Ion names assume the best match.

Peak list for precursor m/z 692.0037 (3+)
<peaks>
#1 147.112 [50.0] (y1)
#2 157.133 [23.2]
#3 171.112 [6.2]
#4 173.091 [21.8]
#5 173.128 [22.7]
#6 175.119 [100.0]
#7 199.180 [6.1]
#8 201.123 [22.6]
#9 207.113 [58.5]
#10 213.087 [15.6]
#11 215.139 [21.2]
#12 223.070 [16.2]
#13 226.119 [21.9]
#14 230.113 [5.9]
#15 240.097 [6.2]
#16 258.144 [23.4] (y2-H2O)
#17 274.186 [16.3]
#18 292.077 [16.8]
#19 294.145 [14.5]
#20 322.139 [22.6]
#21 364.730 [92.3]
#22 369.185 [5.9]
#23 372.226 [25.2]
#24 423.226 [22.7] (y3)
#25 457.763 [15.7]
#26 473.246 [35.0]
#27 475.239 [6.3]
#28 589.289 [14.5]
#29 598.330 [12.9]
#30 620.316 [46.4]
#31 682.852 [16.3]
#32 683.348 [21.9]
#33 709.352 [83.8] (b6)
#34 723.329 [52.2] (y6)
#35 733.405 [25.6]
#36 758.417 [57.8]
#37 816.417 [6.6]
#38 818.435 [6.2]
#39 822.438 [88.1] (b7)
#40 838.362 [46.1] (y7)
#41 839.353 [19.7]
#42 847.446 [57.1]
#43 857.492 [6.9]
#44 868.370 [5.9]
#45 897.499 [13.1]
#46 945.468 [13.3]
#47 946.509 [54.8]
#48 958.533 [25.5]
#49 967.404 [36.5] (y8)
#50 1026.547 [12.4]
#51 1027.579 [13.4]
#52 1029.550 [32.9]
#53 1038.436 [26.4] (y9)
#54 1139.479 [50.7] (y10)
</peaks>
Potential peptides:
1. KSYTTQLITAEDGNEFEK (confident, 99%)
Mods: none | Elemental formula: C90H140N22O34 | Theoretical neutral mass: 2072.9902 Da | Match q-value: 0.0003

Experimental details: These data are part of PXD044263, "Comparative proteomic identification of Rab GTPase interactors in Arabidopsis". Biological source: Arabidopsis thaliana. Recorded for this sample: strain: Col-0; material: roots; treatment: naphthyl acetic acid; dose: 5 µM; time: 3 days after treatment (17 days growth); medium: 0.3x Murashige and Skoog, 1% sucrose, liquid; extract: anti-GFP co-immunoprecipitation of crosslinked microsomes. Protease for the digest: trypsin. Note that the instrument was Q Exactive.